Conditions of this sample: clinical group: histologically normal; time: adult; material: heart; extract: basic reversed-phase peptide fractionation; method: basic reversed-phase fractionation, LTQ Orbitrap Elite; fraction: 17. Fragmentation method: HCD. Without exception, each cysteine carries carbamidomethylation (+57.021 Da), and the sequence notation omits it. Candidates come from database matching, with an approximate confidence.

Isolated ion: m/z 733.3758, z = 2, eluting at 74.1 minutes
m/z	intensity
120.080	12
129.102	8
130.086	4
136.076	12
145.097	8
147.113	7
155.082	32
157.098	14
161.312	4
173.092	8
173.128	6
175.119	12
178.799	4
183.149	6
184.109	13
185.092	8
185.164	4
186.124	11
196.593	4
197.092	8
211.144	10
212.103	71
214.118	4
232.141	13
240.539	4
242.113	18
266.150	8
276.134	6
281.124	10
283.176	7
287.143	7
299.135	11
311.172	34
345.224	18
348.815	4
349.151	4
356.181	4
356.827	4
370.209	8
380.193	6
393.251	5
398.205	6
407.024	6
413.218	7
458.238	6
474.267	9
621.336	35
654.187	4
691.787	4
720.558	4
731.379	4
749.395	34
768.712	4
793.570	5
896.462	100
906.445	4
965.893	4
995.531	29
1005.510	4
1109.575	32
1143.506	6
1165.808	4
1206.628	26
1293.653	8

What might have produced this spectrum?
ATSPNVFQFELGR
ID confidence: 99%
Competing matches: none close

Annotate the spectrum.
mz,ion
120.080,Imm-F
145.097,a2
155.082,b2-H2O
157.098,internal SP-CO
173.092,b2
175.119,y1
184.109,internal PN-CO
185.092,internal SP
186.124,internal NV-CO
212.103,internal PN
214.118,internal NV
232.141,y2
242.113,b3-H2O
276.134,internal FQ
281.124,internal SPN-H2O
299.135,internal SPN
311.172,internal PNV
345.224,y3
398.205,internal SPNV
458.238,internal PNVF
474.267,y4
621.336,y5
731.379,y6-H2O
749.395,y6
896.462,y7
995.531,y8
1109.575,y9
1206.628,y10
1293.653,y11